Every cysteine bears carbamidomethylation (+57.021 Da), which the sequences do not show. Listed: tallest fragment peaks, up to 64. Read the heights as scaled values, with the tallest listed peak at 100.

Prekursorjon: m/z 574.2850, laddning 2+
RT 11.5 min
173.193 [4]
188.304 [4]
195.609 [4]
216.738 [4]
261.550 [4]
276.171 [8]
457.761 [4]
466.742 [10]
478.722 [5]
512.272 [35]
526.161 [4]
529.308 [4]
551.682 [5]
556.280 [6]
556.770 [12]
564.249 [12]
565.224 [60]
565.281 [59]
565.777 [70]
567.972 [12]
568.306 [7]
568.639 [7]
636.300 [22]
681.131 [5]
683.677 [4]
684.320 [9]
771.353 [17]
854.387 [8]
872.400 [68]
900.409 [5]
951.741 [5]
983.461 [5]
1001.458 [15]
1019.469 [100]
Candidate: KFTSGDYTTK
Chance of being right: 99%
Modifications: none
Molecular formula: C51H78N12O18
Calculated mass: 1146.5557 Da
Mass error: -0.2 ppm
Intensity explained: 69%
Bond coverage: 7 of 9
Source protein: Pyruvate carboxylase (pycA, A0A0H3JRU9)
Location: 439-448
Annotation: b2+ = 276.171 | y4+ = 512.272 | p-H2O++ = 565.281 | p-NH3++ = 565.777 | b6+ = 636.300 | y6+ = 684.320 | y7+ = 771.353 | y8-H2O+ = 854.387 | y8+ = 872.400 | b8+ = 900.409 | b9+ = 1001.458 | y9+ = 1019.469

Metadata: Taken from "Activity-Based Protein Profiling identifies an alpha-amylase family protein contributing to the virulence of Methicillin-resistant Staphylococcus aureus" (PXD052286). organism=Staphylococcus aureus. Experimental condition: strain: USA300 JE2; material: cells; medium: tryptic soy agar with 100 mM MgCl2; time: 24 h growth; extract: streptavidin enrichment of probe-labelled proteins. Digestion enzyme: trypsin. How were the spectra acquired? On LTQ Orbitrap, using CID.